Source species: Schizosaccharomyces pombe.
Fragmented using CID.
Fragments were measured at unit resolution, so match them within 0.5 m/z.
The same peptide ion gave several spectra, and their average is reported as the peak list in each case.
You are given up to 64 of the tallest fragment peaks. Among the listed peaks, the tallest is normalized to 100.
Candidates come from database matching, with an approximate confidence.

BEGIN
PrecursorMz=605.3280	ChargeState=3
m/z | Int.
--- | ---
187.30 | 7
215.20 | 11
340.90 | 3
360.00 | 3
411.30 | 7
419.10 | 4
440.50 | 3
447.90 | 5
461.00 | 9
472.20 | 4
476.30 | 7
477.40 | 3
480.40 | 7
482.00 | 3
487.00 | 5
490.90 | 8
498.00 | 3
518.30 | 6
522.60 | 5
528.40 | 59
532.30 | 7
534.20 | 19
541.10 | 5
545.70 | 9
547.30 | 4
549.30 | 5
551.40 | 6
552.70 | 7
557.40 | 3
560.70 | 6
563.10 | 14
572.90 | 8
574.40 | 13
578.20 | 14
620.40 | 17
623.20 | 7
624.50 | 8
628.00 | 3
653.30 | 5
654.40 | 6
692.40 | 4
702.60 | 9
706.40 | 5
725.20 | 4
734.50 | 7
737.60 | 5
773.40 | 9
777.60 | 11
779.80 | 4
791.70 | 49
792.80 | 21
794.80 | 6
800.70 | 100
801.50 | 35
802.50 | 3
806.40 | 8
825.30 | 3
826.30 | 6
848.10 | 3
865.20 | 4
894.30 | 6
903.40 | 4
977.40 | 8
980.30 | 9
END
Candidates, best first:
  TLPVIEALGNWGSESLK [very strong]
Monoisotopic mass: 1812.9622 Da | Intensity explained: 40% | Bonds covered: 10 of 16
Fragment matches:
800.70	y15²⁺
791.70	y15-H2O²⁺
620.40	y6
563.10	y5
215.20	b2
702.60	y13²⁺
545.70	y10²⁺
461.00	y8²⁺
806.40	y7
977.40	y9
411.30	b4
476.30	y4
706.40	b7-H2O
653.30	b6